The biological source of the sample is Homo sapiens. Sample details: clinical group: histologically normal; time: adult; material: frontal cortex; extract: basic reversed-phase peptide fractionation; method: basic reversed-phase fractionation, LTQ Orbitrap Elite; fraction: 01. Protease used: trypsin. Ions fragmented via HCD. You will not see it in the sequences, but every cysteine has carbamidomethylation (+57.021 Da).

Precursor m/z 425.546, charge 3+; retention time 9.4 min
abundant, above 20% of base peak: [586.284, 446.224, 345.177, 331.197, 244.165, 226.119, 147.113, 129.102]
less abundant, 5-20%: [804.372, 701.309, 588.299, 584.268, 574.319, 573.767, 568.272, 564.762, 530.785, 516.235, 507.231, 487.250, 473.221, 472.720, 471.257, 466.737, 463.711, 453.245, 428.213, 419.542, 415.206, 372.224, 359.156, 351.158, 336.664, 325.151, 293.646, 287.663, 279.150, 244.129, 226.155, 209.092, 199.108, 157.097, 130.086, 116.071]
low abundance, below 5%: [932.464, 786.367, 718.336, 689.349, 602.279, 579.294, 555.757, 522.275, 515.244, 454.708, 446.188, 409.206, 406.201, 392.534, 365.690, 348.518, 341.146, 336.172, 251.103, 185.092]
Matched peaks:
147.113  y1 +K
244.165  y2 +P
331.197  y3 +S
446.224  y4 +D
574.319  y5 +K
287.663  y5^2+
689.349  y6 +D
345.177  y6^2+
804.372  y7 +D
932.464  y8 +K
466.737  y8^2+
530.785  y9^2+ +K
588.299  y10^2+ +D
392.534  y10^3+
471.257  b4
586.284  b5 +D
293.646  b5^2+
701.309  b6 +D
351.158  b6^2+
415.206  b7^2+ +K
472.720  b8^2+ +D
516.235  b9^2+ +S
564.762  b10^2+ +P
129.102  y1-18
130.086  y1-17
226.155  y2-18
157.097  y3-18^2+
428.213  y4-18
279.150  y5-17^2+
336.172  y6-18^2+
336.664  y6-17^2+
786.367  y7-18
522.275  y9-17^2+
579.294  y10-18^2+
325.151  b3-18
453.245  b4-18
568.272  b5-18
406.201  b7-18^2+
463.711  b8-18^2+
507.231  b9-18^2+
555.757  b10-18^2+
419.542  p-18^3+
185.092  SP internal
244.129  DK internal
359.156  KDD internal
372.224  DKK internal
446.188  DKDS internal
487.250  DKKD internal
473.221  b8^2+ isotope
Proposed sequence: [Acetyl]-GDKKDDKDSPK
Probability: 99%
PTMs: acetylation on the N-terminus
Molecular formula: C52H87N15O22
Theoretical neutral mass: 1273.6150 Da
Bonds covered: 10 of 10
Source protein: Sodium/potassium-transporting ATPase subunit alpha-3 (ATP1A3, P13637)
Position in protein: 2-12
Stretches of unproven order: none